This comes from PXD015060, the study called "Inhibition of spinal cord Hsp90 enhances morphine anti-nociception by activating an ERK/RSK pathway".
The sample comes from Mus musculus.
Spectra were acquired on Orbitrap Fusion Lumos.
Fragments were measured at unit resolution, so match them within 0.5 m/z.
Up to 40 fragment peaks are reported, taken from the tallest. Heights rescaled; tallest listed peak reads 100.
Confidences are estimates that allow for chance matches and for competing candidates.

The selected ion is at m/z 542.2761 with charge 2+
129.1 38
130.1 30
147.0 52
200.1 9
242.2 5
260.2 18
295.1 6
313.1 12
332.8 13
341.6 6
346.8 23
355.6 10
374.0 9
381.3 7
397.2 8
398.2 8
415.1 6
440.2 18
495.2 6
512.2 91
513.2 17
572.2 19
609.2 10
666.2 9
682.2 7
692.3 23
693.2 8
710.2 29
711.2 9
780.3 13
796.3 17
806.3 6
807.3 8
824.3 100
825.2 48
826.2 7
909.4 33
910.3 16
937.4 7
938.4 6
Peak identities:
| m/z | ion |
|---|---|
| 147.0 | y1 +K |
| 260.2 | y2 +I |
| 572.2 | y5 +PTN |
| 397.2 | b3 +[Ammonia-loss]-QER |
| 512.2 | b4 +D |
| 609.2 | b5 +P |
| 710.2 | b6 +T |
| 355.6 | b6 2+ |
| 824.3 | b7 +N |
| 937.4 | b8 +I |
| 129.1 | y1-H2O |
| 242.2 | y2-H2O |
| 495.2 | b4-NH3 |
| 692.3 | b6-H2O |
| 806.3 | b7-H2O |
| 807.3 | b7-NH3 |
| 682.2 | a6 |
| 796.3 | a7 |
| 909.4 | a8 |
| 513.2 | b4 iso1 |
| 711.2 | b6 iso1 |
| 825.2 | b7 iso1 |
Hits:
1. [Ammonia-loss]-QERDPTNIK	confident
Mods: ammonia loss on the N-terminus
Monoisotopic mass: 1082.5356 Da
Bonds covered: 6 of 8
Source protein: Glyceraldehyde-3-phosphate dehydrogenase (Gapdh, P16858)
Species: Mus musculus
Neutral mass: 1082.538 Da